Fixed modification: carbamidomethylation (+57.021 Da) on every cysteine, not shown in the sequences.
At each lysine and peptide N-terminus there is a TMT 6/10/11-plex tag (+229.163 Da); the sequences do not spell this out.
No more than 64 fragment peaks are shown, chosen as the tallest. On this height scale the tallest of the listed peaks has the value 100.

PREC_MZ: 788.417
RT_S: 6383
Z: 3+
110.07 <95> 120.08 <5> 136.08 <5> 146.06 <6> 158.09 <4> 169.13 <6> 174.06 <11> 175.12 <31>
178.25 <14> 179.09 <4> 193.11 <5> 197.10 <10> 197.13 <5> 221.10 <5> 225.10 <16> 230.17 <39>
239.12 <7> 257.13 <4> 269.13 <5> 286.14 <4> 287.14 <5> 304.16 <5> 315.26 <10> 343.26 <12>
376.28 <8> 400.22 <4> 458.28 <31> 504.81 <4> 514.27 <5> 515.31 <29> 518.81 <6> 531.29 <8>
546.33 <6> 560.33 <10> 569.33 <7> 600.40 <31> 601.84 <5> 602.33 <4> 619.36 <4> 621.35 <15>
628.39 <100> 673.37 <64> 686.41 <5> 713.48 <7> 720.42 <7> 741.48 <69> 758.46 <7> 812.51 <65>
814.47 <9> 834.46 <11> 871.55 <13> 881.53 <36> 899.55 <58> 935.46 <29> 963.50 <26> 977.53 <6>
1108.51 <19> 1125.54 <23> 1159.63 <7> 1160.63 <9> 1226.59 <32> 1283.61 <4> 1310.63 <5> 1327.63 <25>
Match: IDGLIASHTTW(kyn)FDAANLER (high)
Chemical formula: C102[13C]4H164N27[15N]O33
Explained intensity: 82%
Bonds covered: 16 of 18
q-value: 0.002
Protein match: VanW family protein (Dhaf_4437, B8FVP0)
Protein positions: 216-234
Species: Desulfitobacterium hafniense
Order not shown by the fragments: F12-D13, N16-L17
Peak annotations:
628.39 → b4
110.07 → Imm-H
741.48 → b5
812.51 → b6
673.37 → y6
899.55 → b7
230.17 → tag ion
881.53 → b7-H2O
1226.59 → y10
458.28 → b2
175.12 → y1
600.40 → a4
935.46 → y8
515.31 → b3
1327.63 → y11
1125.54 → y9
1108.51 → y9-NH3
225.10 → SH internal
871.55 → a7
343.26 → b1
315.26 → a1
197.10 → SH-CO internal
560.33 → b9-H2O²⁺
531.29 → y4
239.12 → HT internal
569.33 → b9²⁺
713.48 → a5
518.81 → b8²⁺
304.16 → y2
221.10 → HT-H2O internal
120.08 → Imm-F
287.14 → y2-NH3
514.27 → y4-NH3
602.33 → y5
257.13 → AAN internal
158.09 → y1-NH3
400.22 → y3-NH3
286.14 → DGL internal

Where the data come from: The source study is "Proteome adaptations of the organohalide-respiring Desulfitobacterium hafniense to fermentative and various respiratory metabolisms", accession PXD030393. Species of origin: Desulfitobacterium hafniense DCB-2. Protein digestion was performed with trypsin. Instrument = Orbitrap Fusion Lumos; fragmentation = HCD.